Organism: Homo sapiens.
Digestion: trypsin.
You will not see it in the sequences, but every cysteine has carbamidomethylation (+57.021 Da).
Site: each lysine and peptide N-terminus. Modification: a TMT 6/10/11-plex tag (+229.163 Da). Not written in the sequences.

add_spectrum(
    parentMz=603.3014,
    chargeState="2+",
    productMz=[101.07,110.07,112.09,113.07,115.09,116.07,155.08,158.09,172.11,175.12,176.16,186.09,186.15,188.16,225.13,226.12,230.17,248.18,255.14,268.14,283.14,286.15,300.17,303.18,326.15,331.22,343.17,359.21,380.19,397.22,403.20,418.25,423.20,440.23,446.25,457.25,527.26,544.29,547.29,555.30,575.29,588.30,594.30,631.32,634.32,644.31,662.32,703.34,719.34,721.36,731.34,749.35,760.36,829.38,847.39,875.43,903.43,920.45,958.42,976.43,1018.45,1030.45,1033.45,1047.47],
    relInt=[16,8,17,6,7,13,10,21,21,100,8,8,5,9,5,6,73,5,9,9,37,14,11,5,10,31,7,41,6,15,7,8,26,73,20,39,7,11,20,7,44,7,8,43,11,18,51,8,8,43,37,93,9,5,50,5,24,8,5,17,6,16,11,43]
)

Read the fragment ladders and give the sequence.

Since the precursor at m/z 603.3014 has charge 2+, its neutral mass is 1204.588 Da.

y series, reading in from the C-terminus, initial value water plus a proton (19.018):
y1 175.12: +156.10 = R
y2 303.18: +128.06 = Q
y4 457.25: +154.07 = tentatively G + P, order unknown
y5 544.29: +87.04 = S
y6 631.32: +87.03 = S
y7 760.36: +129.04 = E
y8 847.39: +87.03 = S
From the final y ion to the full peptide (MH+): 358.21 = E with the terminal +229.16

b series, N-terminal end first, starting from the mass of a proton (1.007):
b1 359.21: +358.20 = E with the terminal +229.16
b2 446.25: +87.04 = S
b3 575.29: +129.04 = E
b4 662.32: +87.03 = S
b5 749.35: +87.03 = S
b7 903.43: +154.08 = tentatively G + P, order unknown
The last b ion falls 284.15 short of MH+ minus water, which corresponds to tentatively Q + R, order unknown

These steps get as far as ESESS{154.08}QR, leaving the gaps open.

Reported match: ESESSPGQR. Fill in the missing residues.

Gap 154.08 -> PG (154.074)
Total: 1204.589 Da calculated, 1204.588 Da from the precursor.

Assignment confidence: very high, 99%
Assigned peaks:
175.12: y1 +R
303.18: y2 +Q
457.25: y4 +PG
544.29: y5 +S
631.32: y6 +S
760.36: y7 +E
847.39: y8 +S
359.21: b1 +E
446.25: b2 +S
575.29: b3 +E
662.32: b4 +S
749.35: b5 +S
903.43: b7 +PG
158.09: y1-NH3
286.15: y2-NH3
343.17: y3-NH3
440.23: y4-NH3
527.26: y5-NH3
829.38: y8-H2O
644.31: b4-H2O
731.34: b5-H2O
331.22: a1
418.25: a2
547.29: a3
634.32: a4
721.36: a5
875.43: a7
594.30: prec-H2O++
155.08: PG internal
186.09: GQ internal
283.14: PGQ internal
101.07: imm. Q
112.09: imm. R-NH3
230.17: cleaved tag